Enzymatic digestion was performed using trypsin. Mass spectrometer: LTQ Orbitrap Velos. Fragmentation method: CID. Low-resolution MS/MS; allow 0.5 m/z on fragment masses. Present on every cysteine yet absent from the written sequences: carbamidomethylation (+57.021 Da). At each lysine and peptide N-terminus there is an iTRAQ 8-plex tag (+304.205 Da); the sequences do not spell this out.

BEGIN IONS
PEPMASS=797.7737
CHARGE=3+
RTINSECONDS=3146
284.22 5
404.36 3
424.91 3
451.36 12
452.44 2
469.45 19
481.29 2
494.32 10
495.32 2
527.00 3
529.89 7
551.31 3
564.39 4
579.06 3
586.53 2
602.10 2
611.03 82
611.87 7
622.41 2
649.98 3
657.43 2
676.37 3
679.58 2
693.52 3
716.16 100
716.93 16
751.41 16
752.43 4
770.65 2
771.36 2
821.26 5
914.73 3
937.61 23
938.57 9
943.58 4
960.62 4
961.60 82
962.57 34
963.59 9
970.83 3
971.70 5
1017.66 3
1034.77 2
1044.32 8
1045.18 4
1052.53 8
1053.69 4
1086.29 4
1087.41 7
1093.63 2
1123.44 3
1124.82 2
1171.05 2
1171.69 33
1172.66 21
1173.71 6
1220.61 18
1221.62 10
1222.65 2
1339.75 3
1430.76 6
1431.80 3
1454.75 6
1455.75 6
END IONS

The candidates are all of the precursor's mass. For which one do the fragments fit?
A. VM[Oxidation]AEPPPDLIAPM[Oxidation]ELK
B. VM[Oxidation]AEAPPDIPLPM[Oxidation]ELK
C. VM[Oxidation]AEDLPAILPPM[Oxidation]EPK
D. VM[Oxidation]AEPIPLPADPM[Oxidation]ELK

Answer: D
Matches among the b and y ions: 11 for A, 11 for B, 6 for C and 21 for D.

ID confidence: 0.99
Annotated peaks: b1 404.36 | y1 451.36 | y1 iso1 452.44 | y5++ 469.45 | b2 551.31 | y2 564.39 | b8++ 586.53 | y8++ 611.03 | b3 622.41 | y3 693.52 | y10++ 716.16 | b4 751.41 | b4 iso1 752.43 | b14++ 914.73 | y5 937.61 | y5 iso1 938.57 | b6-H2O 943.58 | b6 961.60 | b6 iso1 962.57 | y6 1052.53 | y6 iso1 1053.69 | b8 1171.69 | b8 iso1 1172.66 | y8 1220.61 | y8 iso1 1221.62 | b10 1339.75 | y10 1430.76 | y10 iso1 1431.80 | b11 1454.75 | b11 iso1 1455.75